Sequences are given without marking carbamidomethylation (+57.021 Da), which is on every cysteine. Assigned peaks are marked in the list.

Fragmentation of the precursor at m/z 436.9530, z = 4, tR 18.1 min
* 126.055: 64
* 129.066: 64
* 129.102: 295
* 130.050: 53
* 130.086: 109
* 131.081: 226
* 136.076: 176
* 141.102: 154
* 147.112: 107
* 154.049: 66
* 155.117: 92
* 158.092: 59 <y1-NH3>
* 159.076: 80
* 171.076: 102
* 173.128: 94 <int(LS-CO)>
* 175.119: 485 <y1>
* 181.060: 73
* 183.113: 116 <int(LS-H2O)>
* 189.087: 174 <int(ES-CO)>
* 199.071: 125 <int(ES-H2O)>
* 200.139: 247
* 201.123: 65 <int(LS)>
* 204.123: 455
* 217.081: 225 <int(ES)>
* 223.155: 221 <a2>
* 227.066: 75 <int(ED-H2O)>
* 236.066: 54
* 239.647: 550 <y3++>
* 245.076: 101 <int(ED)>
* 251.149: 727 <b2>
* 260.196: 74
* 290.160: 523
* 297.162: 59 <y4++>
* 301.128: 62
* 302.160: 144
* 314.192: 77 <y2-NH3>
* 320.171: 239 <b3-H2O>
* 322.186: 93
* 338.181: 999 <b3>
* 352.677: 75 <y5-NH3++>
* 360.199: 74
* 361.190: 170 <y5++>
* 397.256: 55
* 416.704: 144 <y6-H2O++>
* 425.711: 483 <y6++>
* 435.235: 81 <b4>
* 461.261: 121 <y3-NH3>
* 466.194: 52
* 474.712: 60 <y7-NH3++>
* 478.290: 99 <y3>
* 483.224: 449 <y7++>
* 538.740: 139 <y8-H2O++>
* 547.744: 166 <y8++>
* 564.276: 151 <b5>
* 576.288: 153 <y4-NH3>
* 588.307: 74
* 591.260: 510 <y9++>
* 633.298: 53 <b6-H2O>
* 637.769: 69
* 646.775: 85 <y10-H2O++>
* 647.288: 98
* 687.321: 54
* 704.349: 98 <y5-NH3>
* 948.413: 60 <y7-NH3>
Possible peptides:
#1 HLSPESEDEQDFRR (99%)
Modifications: none
Monoisotopic mass: 1743.7812 Da
Mass error: +0.9 ppm
Backbone bonds with an ion: 11 of 13
Protein: Uncharacterized protein (PHATRDRAFT_46336, B7G0V7)
Protein positions: 226-239
Organism: Phaeodactylum tricornutum
Stretches of unproven order: H1-L2, F12-R13

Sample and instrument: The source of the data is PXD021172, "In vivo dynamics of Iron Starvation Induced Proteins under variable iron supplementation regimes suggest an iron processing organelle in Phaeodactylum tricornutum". The sample is from Phaeodactylum tricornutum. The study follows the in vivo localisation of fluorescently tagged iron starvation induced proteins in the diatom Phaeodactylum tricornutum under different iron sources and iron status. A global proteomic analysis compared iron-deficient cells with iron-deficient cells exposed to the siderophore-analogue gallium-desferrichrome (Ga(III)-DFCH) to identify cellular responses to siderophores. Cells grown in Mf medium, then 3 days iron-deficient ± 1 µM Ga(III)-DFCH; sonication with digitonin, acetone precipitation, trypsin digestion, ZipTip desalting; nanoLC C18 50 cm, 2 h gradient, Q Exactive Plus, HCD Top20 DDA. Conditions of this sample: material: cells. The digest was prepared with trypsin. Spectra from Q Exactive Plus.